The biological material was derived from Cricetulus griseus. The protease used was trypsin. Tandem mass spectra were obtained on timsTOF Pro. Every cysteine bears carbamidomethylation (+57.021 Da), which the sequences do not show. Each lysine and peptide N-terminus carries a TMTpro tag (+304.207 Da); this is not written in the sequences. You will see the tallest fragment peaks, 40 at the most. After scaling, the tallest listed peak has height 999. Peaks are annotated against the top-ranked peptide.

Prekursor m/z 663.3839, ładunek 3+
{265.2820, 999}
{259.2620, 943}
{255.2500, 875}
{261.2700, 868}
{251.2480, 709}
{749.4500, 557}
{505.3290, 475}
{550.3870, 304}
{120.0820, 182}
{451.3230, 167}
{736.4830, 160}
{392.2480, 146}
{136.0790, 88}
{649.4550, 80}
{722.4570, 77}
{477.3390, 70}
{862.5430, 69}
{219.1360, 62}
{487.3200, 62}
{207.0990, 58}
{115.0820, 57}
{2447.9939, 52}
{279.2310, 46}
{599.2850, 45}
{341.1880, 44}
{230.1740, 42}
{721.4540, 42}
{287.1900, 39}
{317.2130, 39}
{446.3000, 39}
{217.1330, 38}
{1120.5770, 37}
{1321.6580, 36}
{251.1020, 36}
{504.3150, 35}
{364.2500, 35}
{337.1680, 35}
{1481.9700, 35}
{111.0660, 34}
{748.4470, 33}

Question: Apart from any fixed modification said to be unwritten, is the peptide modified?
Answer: None.

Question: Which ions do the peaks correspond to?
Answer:
451.3230  y1
550.3870  y2
649.4550  y3
736.4830  y4
392.2480  b1
505.3290  b2
749.4500  b4
862.5430  b5
487.3200  b2-H2O
1321.6580  b10-H2O
364.2500  a1
477.3390  a2
721.4540  a4
120.0820  Imm-F

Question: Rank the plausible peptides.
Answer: SIPFLGSDMSVVK
Chance of being right: 99%
Also possible: n/a

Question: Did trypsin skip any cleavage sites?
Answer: No missed cleavages.